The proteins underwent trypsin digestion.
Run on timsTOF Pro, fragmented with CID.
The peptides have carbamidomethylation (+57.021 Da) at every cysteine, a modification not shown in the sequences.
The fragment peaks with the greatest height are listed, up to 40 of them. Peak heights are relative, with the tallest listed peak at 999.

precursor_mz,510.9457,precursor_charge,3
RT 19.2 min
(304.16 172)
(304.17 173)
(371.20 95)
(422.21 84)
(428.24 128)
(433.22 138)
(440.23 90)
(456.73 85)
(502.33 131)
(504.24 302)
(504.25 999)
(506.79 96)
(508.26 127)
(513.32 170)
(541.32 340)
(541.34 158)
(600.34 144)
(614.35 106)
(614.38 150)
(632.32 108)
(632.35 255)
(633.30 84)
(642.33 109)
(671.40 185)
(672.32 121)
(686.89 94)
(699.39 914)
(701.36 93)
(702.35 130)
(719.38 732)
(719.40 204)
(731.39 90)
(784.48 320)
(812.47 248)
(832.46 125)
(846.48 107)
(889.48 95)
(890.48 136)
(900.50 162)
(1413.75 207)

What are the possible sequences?
1) VRDGLTGLSKAEER	99%

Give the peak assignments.
699.39	b7
719.38	y6
541.32	b5
784.48	a8
504.24	y4
632.35	y5
812.47	b8
1413.75	y13-H2O
671.40	a7
304.16	y2
513.32	a5
433.22	y3
702.35	y6-NH3
832.46	y7
614.35	b12²⁺
371.20	b3
889.48	y8
701.36	y6-H2O

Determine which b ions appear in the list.
b3, b5, b7, b8 and b12.